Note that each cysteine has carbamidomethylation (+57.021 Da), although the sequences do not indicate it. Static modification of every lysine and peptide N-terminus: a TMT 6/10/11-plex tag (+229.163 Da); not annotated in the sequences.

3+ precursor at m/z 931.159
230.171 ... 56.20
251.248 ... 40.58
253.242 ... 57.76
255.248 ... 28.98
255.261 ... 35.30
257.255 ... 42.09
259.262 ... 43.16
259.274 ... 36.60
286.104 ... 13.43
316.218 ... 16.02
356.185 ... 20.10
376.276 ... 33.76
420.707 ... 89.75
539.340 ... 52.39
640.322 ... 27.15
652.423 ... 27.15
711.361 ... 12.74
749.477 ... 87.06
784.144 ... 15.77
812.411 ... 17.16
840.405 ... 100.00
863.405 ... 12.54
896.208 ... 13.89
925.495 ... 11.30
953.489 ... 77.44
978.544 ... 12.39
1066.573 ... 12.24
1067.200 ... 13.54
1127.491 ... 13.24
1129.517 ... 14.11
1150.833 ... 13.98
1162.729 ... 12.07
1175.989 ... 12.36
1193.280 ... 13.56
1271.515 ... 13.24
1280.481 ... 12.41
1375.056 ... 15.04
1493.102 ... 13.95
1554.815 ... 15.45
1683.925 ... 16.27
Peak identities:
- whole tag, 230.171
- b_5(2+), 356.185
- y_1, 376.276
- b_6(2+), 420.707
- y_2, 539.340
- b_4, 640.322
- y_3, 652.423
- b_5, 711.361
- y_4, 749.477
- a_6, 812.411
- b_6, 840.405
- a_7, 925.495
- b_7, 953.489
- y_6, 978.544
- b_8, 1066.573
Sequences that fit: {"ASHDAEILLMSTDSINDPLYK": "almost certain"}
PTMs: only the fixed ones | Formula: C117[13C]8H201N27[15N]2O40S | Monoisotopic mass: 2790.4515 Da | Matched intensity: 54% | Bond coverage: 10 of 20 | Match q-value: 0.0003 | Protein match: Farnesoic acid O-methyl transferase domain-containing protein (MGAL_10B025937, A0A8B6BT39) | Species: Mytilus galloprovincialis | Measured neutral mass: 2790.455 Da | Residues the ladder does not order: A1-D4, L9-I15, N16-D17

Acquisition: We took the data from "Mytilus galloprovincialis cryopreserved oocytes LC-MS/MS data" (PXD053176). The biological source of the sample is Mytilus galloprovincialis. Sample details: material: oocytes; multiplexed conditions: seawater control, DMSO 1.5 M, ethylene glycol 1.5 M, each cryoprotectant with flash freezing or monitored slow freezing; fraction: 4. The peptides come from proteins digested with trypsin. Spectra were acquired on LTQ Orbitrap Elite.